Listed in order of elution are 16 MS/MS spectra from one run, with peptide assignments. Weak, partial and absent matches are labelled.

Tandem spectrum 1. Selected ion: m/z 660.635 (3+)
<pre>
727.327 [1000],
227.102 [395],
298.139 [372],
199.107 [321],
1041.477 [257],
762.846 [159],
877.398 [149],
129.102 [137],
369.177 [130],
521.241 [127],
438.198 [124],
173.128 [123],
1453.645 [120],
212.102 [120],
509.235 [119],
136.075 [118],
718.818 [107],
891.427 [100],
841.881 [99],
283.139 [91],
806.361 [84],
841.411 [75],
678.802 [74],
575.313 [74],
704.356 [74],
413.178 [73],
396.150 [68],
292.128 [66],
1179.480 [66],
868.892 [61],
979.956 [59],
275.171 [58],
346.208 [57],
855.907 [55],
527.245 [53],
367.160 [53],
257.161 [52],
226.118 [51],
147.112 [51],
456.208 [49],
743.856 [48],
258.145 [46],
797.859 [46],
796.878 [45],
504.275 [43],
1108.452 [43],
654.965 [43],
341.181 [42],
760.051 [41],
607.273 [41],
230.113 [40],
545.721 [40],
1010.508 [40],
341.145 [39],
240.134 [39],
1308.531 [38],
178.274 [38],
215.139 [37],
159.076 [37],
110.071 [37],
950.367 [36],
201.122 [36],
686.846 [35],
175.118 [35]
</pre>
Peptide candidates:
- PEAASAPGSGNPCHEASAAQK | 99%
Mods: none; Chemical formula: C80H126N26O31S; Monoisotopic mass: 1978.8803 Da
Annotated peaks:
  110.07 imm H
  129.10 y1-18
  147.11 y1
  159.08 int(AS)
  199.11 a2
  212.10 int(NP)
  226.12 int(APG)
  227.10 b2
  230.11 int(AAS)
  257.16 y2-18
  258.15 y2-17
  275.17 y2
  298.14 b3
  341.18 a4
  346.21 y3
  369.18 b4
  413.18 int(PGSGN)
  438.20 b5-18
  456.21 b5
  504.28 y5
  509.24 b6-18
  521.24 y10^2
  527.25 b6
  575.31 y6
  678.80 y14^2
  704.36 y7
  718.82 y15-17^2
  727.33 y15^2
  762.85 y16^2
  806.36 y17^2
  841.41 y8
  841.88 y18^2
  868.89 y19-17^2
  877.40 y19^2
  1041.48 y10
  1453.65 y15

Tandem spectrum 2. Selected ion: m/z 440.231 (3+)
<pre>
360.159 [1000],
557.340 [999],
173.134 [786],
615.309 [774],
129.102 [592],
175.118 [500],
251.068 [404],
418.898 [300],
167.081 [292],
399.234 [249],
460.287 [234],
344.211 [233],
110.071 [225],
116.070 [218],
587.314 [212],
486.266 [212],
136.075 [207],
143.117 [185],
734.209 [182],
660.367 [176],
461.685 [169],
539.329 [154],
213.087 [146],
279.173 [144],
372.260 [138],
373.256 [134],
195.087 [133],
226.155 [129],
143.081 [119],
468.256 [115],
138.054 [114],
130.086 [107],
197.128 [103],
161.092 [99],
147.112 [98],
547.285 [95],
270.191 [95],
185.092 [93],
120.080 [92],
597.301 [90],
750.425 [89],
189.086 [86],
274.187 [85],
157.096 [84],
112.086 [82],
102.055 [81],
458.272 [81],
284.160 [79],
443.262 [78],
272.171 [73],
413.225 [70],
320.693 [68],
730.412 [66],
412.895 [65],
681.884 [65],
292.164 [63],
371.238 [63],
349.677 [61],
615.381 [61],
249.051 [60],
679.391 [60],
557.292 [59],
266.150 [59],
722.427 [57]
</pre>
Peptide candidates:
- RLESEM[+15.9949]PSVVR | 99%
Mods: oxidation on M6; Chemical formula: C54H95N17O19S; Monoisotopic mass: 1317.6711 Da
Annotated peaks:
  102.06 imm E
  112.09 imm R-17
  175.12 y1
  266.15 int(PSV-18)
  270.19 b2
  274.19 y2
  279.17 y5^2
  284.16 int(PSV)
  371.24 a3
  373.26 y3
  399.23 b3
  418.90 precursor-64^3
  443.26 y4-17
  458.27 a4
  460.29 y4
  468.26 b4-18
  486.27 b4
  539.33 y5-18
  557.34 y5
  587.31 a5
  597.30 b5-18
  615.31 b5

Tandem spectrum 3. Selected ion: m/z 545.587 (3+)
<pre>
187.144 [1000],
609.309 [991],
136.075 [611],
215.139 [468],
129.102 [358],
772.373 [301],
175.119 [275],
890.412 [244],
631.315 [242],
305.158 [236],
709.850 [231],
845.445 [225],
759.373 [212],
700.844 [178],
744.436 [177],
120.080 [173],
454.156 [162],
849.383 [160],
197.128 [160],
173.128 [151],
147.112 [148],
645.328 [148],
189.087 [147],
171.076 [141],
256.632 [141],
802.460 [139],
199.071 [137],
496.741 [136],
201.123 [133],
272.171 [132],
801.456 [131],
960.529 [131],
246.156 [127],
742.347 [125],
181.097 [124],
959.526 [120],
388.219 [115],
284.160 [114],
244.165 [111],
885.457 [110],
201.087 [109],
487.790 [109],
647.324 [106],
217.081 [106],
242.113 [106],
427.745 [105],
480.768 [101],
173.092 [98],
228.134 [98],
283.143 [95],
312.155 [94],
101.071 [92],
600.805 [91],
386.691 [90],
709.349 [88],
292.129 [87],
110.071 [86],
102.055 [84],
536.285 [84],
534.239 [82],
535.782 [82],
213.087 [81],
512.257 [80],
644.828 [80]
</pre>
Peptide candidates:
- ESDGTASTLYPHEAR picked at isotope +1 | 99%
Mods: none; Chemical formula: C68H104N20O27; Monoisotopic mass: 1632.7380 Da
Annotated peaks:
  102.06 a1
  110.07 imm H
  136.08 imm Y
  175.12 y1
  189.09 a2
  199.07 b2-18
  217.08 b2
  246.16 y2
  256.63 y4^2
  305.16 y5^2
  386.69 y6^2
  512.26 y4
  609.31 y5
  772.37 y6
  885.46 y7

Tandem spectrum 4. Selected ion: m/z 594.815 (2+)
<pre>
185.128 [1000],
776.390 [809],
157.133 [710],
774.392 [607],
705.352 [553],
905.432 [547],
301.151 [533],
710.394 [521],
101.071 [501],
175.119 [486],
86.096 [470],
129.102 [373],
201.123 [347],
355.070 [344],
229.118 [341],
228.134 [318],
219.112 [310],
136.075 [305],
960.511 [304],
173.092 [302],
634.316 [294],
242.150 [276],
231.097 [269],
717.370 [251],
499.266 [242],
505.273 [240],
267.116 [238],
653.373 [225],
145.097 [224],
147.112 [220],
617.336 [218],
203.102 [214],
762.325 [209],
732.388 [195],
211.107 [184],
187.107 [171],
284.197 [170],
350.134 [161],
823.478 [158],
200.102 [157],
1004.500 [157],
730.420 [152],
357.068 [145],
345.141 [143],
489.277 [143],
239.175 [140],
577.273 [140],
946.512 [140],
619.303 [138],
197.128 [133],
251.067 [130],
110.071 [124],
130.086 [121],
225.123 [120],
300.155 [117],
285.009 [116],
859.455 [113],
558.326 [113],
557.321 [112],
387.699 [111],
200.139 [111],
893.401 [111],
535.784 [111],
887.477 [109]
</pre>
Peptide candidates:
- TAQIGPGM[+15.9949]IQR picked at isotope +1 | 85%
- TAQIGP[+15.9949]GMIQR picked at isotope +1 | 15%
Mods: oxidation on M8; Chemical formula: C49H86N16O16S; Monoisotopic mass: 1186.6128 Da
Annotated peaks (top candidate):
  86.10 imm L/I
  101.07 imm Q
  145.10 a2
  173.09 b2
  175.12 y1
  301.15 b3
  387.70 y7^2
  653.37 y6-64
  710.39 y7-64
  717.37 y6
  774.39 y7
  823.48 y8-64
  887.48 y8

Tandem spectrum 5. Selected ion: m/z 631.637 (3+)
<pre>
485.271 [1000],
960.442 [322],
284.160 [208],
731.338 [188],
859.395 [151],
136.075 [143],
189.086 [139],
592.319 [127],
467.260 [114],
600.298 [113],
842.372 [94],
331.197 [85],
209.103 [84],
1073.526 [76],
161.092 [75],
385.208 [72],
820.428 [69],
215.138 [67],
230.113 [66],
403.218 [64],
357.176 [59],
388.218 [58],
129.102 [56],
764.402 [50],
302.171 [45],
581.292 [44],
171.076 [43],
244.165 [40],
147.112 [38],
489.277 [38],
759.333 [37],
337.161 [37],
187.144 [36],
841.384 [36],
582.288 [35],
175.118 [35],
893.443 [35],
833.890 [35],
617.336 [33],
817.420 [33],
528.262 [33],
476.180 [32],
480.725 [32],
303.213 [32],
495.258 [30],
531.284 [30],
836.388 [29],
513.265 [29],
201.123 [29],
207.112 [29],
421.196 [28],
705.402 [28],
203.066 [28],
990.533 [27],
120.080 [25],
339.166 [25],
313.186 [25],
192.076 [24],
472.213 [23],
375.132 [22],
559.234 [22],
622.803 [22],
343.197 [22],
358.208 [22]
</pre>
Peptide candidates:
- AHQVVEDGYEFQADRK picked at isotope +1 | 90%
Mods: none; Chemical formula: C82H122N24O28; Monoisotopic mass: 1890.8860 Da
Annotated peaks:
  120.08 imm F
  129.10 y1-18
  136.08 imm Y
  147.11 y1
  209.10 b2
  303.21 y2
  337.16 b3
  489.28 y4
  617.34 y5
  764.40 y6
  833.89 y14-17^2
  836.39 b8
  893.44 y7

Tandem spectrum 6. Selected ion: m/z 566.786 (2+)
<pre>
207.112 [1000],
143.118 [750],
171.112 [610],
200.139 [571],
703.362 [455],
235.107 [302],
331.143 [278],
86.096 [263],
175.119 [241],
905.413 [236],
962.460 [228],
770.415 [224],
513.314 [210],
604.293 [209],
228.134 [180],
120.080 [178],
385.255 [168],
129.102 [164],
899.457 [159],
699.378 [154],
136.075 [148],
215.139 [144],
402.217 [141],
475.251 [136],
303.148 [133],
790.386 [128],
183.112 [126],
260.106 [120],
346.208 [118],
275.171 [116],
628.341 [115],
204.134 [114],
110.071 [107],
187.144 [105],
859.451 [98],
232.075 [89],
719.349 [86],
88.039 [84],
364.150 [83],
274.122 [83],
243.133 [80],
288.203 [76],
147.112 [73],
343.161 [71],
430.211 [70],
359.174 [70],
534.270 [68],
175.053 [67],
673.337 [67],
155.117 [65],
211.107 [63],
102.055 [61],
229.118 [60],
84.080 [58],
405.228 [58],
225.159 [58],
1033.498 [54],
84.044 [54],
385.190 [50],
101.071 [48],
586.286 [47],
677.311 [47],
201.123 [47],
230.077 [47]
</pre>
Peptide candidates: not identified

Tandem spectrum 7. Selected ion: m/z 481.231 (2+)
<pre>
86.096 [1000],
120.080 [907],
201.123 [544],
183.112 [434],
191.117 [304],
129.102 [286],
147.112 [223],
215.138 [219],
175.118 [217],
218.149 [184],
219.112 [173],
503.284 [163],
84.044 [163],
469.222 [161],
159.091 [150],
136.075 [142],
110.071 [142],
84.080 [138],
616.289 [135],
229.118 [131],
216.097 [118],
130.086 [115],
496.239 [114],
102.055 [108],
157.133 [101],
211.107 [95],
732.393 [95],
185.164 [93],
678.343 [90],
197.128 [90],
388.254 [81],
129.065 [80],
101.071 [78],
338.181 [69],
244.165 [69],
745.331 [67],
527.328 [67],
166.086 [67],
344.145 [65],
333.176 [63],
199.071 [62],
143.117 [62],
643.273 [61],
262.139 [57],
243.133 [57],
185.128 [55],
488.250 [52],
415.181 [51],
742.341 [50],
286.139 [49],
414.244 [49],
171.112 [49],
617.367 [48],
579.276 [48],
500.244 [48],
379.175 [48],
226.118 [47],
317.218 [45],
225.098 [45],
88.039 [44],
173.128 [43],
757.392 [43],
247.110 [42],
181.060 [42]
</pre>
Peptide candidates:
- FAVM[+15.9949]YADK picked at isotope +1 | 95%
Mods: oxidation on M4; Chemical formula: C44H65N9O13S; Monoisotopic mass: 959.4423 Da
Annotated peaks:
  84.08 imm K-17
  88.04 imm D
  120.08 imm F
  129.10 y1-18
  130.09 y1-17
  136.08 imm Y
  147.11 y1
  191.12 a2
  219.11 b2
  262.14 y2
  333.18 y3
  496.24 y4
  579.28 y5-64
  643.27 y5
  678.34 y6-64
  742.34 y6

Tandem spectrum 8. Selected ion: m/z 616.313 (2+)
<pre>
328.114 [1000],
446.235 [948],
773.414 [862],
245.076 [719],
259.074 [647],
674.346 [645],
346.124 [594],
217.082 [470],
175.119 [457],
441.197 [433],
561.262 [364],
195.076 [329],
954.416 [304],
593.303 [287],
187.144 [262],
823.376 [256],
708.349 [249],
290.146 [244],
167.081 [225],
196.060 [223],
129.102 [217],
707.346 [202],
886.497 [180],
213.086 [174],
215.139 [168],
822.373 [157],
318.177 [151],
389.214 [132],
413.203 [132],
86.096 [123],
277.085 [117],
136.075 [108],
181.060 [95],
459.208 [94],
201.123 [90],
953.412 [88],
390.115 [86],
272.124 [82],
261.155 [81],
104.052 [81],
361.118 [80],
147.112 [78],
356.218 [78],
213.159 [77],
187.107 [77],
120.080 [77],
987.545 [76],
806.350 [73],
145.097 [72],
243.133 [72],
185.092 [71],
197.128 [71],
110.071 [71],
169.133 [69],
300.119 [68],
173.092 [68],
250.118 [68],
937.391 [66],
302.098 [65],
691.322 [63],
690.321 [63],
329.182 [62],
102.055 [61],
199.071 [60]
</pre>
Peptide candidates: none found

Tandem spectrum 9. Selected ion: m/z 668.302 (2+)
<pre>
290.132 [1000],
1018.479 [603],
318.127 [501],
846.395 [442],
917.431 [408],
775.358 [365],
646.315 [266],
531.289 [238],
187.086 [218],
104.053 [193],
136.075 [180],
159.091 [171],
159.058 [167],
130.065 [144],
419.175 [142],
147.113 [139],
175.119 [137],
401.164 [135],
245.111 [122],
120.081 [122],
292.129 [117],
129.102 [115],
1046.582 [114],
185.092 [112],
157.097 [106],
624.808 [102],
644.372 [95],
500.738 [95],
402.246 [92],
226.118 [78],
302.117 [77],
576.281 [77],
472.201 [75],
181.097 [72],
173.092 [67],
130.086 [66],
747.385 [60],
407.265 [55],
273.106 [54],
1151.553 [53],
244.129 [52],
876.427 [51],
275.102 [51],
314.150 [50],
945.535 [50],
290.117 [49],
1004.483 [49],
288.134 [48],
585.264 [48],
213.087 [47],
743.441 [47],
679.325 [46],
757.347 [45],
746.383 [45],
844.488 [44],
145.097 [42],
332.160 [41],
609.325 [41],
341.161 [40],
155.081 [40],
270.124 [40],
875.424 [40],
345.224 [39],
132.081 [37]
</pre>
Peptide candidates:
- SPM[+15.9949]Q[+0.9840]EHSDFLK | 60%
- SPM[+15.9949]QEHSDFLK picked at isotope +1 | 10%
Annotated peaks (top candidate):
  104.05 imm M
  120.08 imm F
  129.10 y1-18
  130.09 y1-17
  147.11 y1
  157.10 a2
  185.09 b2
  407.27 y3
  609.33 y5
  746.38 y6
  875.42 y7

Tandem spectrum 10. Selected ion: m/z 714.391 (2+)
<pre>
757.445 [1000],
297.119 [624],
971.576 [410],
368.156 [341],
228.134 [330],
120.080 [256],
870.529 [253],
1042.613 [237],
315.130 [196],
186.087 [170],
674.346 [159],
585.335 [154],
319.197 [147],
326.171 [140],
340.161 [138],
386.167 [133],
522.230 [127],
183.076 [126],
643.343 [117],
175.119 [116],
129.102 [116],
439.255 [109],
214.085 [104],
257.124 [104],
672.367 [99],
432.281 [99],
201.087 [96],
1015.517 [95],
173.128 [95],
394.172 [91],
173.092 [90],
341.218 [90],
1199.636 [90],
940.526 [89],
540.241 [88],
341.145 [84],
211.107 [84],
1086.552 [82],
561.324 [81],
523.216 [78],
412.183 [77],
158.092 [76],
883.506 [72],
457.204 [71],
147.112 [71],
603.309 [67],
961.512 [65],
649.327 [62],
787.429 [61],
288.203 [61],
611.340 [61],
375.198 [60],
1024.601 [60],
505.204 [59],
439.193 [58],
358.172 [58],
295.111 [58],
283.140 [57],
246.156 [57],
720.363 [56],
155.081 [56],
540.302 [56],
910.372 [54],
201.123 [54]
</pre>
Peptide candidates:
- VQLANNLALDEAR picked at isotope +1 | 99%
Mods: none; Chemical formula: C60H103N19O21; Monoisotopic mass: 1425.7576 Da
Annotated peaks:
  158.09 y1-17
  175.12 y1
  211.11 b2-17
  228.13 b2
  246.16 y2
  341.22 b3
  358.17 y3-17
  375.20 y3
  603.31 y5
  674.35 y6
  787.43 y7
  1015.52 y9
  1086.55 y10
  1199.64 y11

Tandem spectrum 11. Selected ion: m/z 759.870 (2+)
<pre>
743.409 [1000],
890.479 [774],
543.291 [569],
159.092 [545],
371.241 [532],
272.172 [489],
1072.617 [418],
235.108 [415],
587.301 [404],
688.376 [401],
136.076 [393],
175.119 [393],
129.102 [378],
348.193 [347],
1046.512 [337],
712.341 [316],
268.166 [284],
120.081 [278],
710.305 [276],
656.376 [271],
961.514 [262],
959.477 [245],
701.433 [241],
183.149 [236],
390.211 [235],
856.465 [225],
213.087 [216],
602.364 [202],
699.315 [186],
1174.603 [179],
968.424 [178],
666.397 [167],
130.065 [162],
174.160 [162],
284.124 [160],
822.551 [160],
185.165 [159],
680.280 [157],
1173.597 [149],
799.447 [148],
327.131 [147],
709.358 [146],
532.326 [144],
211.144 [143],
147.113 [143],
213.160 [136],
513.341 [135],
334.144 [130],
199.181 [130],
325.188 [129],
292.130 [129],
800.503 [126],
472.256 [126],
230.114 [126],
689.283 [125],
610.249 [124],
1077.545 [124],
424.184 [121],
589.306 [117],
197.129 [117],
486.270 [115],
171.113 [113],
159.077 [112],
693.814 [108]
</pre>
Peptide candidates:
- ADTGPDAFSLGDVPR picked at isotope +1 | 99%
Mods: none; Chemical formula: C65H100N18O24; Monoisotopic mass: 1516.7158 Da
Annotated peaks:
  120.08 imm F
  159.08 a2
  175.12 y1
  272.17 y2
  284.12 int(PDA)
  327.13 b4-18
  334.14 int(DAF)
  348.19 int(FSL)
  371.24 y3
  424.18 b5-18
  472.26 y9-18^2
  486.27 y4
  543.29 y5
  587.30 y11^2
  610.25 b7-18
  656.38 y6
  743.41 y7
  890.48 y8
  961.51 y9
  1173.60 y11
  1174.60 y11 M+1

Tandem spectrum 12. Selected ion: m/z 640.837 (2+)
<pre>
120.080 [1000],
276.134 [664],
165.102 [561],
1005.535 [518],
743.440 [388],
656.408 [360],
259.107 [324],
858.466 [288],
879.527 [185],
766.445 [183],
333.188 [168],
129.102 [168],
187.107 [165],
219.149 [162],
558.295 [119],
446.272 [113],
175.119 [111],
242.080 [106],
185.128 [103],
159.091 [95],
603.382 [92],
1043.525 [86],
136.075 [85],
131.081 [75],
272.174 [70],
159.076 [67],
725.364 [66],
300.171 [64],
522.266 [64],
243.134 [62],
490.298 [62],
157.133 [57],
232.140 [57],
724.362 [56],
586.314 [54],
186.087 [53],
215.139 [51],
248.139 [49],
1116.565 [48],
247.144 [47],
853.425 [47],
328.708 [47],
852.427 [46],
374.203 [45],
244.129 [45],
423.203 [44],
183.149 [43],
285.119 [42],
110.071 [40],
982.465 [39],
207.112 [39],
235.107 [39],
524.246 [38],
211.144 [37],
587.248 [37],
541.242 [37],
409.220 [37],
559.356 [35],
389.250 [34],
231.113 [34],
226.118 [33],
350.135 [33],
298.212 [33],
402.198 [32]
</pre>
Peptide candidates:
- FQFN[+0.9840]SPIITGR | 99%
Mods: deamidation on N4; Chemical formula: C59H89N15O17; Monoisotopic mass: 1279.6561 Da
Annotated peaks:
  120.08 imm F
  131.08 int(TG-28)
  159.08 int(TG)
  175.12 y1
  183.15 int(PI-28)
  211.14 int(PI)
  215.14 int(IT)
  232.14 y2
  248.14 a2
  259.11 b2-17
  276.13 b2
  328.71 y6^2
  333.19 y3
  350.14 int(FN[+0.9840]S)
  423.20 b3
  446.27 y4
  558.30 y10-18^2
  559.36 y5
  656.41 y6
  743.44 y7
  858.47 y8
  1005.54 y9
  1116.57 y10-17

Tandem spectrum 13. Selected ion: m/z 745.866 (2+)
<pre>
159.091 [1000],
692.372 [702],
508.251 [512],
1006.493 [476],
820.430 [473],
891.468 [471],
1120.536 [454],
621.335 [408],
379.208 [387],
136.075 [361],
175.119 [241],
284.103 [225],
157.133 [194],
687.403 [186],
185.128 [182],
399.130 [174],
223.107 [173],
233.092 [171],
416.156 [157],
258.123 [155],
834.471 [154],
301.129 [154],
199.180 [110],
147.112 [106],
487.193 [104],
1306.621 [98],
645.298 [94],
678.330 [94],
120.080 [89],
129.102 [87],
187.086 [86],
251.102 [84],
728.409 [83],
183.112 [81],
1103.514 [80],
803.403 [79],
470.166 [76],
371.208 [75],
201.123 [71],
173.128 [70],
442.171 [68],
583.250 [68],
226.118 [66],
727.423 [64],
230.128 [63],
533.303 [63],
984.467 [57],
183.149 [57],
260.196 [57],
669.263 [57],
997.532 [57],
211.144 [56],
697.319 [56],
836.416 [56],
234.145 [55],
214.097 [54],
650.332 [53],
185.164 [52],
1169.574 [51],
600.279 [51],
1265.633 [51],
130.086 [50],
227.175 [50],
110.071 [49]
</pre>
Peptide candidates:
- YSAGDYFGEGALLK | 90%
Mods: none; Chemical formula: C69H99N15O22; Monoisotopic mass: 1489.7089 Da
Annotated peaks:
  120.08 imm F
  129.10 y1-18
  130.09 y1-17
  136.08 imm Y
  147.11 y1
  223.11 a2
  233.09 b2-18
  251.10 b2
  260.20 y2
  687.40 y7
  834.47 y8
  997.53 y9
  1169.57 y11

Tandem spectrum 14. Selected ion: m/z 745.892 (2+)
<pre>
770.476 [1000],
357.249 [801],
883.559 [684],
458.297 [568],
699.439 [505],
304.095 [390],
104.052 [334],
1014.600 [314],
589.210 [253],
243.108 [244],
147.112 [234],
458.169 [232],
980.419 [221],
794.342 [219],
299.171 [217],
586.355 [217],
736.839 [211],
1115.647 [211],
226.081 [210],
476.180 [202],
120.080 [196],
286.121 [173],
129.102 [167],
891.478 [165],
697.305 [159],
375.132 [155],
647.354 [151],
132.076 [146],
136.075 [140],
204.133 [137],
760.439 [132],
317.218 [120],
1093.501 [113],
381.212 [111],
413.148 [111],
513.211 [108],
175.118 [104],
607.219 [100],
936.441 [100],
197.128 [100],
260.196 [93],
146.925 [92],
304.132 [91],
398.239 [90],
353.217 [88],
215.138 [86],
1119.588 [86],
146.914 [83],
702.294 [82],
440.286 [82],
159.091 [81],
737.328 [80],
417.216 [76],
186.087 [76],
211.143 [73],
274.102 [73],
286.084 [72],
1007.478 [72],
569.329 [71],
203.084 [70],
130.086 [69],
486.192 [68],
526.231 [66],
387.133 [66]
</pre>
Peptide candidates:
- GDMATMIALQTPLK picked at isotope +1 | 99%
Mods: none; Chemical formula: C64H112N16O20S2; Monoisotopic mass: 1488.7680 Da
Annotated peaks:
  104.05 imm M
  129.10 y1-18
  130.09 y1-17
  147.11 y1
  203.08 int(MA)
  211.14 int(PL)
  260.20 y2
  286.08 b3-18
  286.12 int(MAT-18)
  304.10 b3
  304.13 int(MAT)
  357.25 y3
  375.13 b4
  417.22 int(ATMI)
  440.29 y4-18
  458.17 b5-18
  458.30 y4
  476.18 b5
  569.33 y5-17
  586.36 y5
  589.21 b6-18
  607.22 b6
  699.44 y6
  702.29 b7-18
  770.48 y7
  883.56 y8
  1014.60 y9
  1115.65 y10

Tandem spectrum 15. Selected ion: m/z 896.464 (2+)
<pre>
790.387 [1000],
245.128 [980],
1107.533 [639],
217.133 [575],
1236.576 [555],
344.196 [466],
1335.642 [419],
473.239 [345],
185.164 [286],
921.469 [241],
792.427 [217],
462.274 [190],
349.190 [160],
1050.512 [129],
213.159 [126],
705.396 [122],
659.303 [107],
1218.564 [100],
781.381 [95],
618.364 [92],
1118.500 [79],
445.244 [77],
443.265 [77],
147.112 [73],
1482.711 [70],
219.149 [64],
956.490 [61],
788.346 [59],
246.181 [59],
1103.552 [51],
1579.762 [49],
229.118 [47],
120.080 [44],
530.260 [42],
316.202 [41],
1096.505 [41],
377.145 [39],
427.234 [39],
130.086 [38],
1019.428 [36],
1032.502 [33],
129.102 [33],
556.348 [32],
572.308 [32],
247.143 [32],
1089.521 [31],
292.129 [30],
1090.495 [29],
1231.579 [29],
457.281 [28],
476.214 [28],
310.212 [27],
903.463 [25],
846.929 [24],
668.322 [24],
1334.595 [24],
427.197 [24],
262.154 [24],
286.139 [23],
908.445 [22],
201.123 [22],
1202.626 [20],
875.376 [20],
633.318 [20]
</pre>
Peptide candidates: unknown

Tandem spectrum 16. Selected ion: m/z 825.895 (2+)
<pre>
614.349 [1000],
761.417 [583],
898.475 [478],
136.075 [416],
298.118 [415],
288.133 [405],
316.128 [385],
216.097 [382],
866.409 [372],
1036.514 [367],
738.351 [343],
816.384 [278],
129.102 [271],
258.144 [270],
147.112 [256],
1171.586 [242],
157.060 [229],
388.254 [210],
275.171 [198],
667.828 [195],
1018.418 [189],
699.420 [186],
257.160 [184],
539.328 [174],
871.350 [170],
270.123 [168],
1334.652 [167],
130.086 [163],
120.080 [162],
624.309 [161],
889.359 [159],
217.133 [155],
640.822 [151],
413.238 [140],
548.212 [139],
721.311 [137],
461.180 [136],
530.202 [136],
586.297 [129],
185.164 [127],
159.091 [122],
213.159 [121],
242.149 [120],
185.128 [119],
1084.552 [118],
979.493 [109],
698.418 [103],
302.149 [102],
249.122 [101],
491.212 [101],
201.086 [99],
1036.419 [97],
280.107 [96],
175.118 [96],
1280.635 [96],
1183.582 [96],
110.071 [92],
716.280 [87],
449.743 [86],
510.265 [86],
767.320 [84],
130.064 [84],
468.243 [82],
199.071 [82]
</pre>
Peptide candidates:
- EWYSWHFPELQK picked at isotope +1 | 99%
Mods: none; Chemical formula: C81H104N18O20; Monoisotopic mass: 1648.7674 Da
Annotated peaks:
  110.07 imm H
  120.08 imm F
  129.10 y1-18
  130.09 y1-17
  136.08 imm Y
  147.11 y1
  159.09 imm W
  242.15 int(LQ)
  257.16 y2-18
  258.14 y2-17
  275.17 y2
  288.13 a2
  298.12 b2-18
  316.13 b2
  388.25 y3
  449.74 y7^2
  461.18 b3-18
  468.24 int(PELQ)
  548.21 b4-18
  586.30 y9^2
  614.35 y5
  667.83 y10^2
  761.42 y6
  816.38 precursor-18^2
  871.35 b6-18
  889.36 b6
  898.48 y7
  1018.42 b7-18
  1036.42 b7
  1084.55 y8
  1171.59 y9
  1334.65 y10

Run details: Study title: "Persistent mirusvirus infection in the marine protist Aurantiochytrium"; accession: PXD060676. Experimental condition: organism: Aurantiochytrium limacinum; strain: ATCC MYA-1381. Digestion of the proteins employed trypsin. Fragmentation by HCD; spectra measured on Orbitrap Fusion Lumos.